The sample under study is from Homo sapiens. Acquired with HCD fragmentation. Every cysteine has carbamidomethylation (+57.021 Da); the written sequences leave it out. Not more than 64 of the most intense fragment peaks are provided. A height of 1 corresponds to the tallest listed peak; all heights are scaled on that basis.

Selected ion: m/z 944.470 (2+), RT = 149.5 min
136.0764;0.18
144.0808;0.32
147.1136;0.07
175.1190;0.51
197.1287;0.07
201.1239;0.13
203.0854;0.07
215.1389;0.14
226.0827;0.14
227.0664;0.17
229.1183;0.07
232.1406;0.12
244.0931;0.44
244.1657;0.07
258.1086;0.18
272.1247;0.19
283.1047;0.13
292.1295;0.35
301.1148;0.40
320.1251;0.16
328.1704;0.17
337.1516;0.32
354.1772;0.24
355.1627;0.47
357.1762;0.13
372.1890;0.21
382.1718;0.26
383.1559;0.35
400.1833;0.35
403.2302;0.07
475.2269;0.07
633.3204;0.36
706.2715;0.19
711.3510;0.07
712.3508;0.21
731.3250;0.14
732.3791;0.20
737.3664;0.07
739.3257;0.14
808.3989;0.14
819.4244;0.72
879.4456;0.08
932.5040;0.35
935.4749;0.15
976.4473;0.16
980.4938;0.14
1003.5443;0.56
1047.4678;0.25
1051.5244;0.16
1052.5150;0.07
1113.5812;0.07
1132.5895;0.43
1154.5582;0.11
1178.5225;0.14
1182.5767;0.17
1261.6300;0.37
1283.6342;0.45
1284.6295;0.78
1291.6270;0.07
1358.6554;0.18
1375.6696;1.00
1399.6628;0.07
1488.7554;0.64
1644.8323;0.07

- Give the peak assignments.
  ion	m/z
y1	175.12
LS internal	201.12
b2-H2O	226.08
b2-NH3	227.07
LD internal	229.12
b2	244.09
DGV internal	272.12
b3-H2O	283.10
b3	301.11
INE internal	357.18
a4	372.19
b4-H2O	382.17
b4-NH3	383.16
b4	400.18
y3	403.23
y5	633.32
b7-NH3	739.33
y7	819.42
y8	932.50
y9	1003.54
y10	1132.59
y11	1261.63
y12-NH3	1358.66
y12	1375.67
y13	1488.76
y15	1644.83

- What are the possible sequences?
  QDGVINEEALSVTELDR (99%)